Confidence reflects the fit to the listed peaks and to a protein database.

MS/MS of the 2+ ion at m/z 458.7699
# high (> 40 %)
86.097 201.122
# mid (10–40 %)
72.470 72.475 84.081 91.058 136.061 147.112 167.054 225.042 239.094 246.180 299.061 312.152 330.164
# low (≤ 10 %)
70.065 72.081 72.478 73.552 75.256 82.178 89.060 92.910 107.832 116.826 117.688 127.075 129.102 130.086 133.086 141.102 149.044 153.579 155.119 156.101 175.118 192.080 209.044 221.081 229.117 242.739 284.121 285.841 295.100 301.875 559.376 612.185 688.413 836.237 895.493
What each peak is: y1 147.112 | y2 246.180 | y5 559.376 | y6 688.413 | b2 229.117 | y1-H2O 129.102 | y1-NH3 130.086 | a2 201.122 | a3 330.164 | imm V 72.081 | imm K-NH3 84.081 | imm L/I 86.097
Candidate sequences: {"DIESIIVK": "90%"}
Modified residues: none
Molecular formula: C41H73N9O14
Theoretical neutral mass: 915.5277 Da
Mass error: -2.7 ppm
Explained intensity: 42%
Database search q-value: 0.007
Protein's organism: Nitrospira moscoviensis
Order not shown by the fragments: D1-I2, S4-I6

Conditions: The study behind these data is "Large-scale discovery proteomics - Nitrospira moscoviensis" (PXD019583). Sample origin: Nitrospira moscoviensis. Experimental condition: run type: fraction series; strain: M-1; genome: NZ_CP011801.1; material: cells; medium: NOB mineral salts medium with nitrite; setting: membrane bioreactor, steady state; extract: soluble protein fraction, high pH reversed-phase fractionated; fraction: high pH fraction 2. Digestion of the proteins employed trypsin. Instrument: Q Exactive.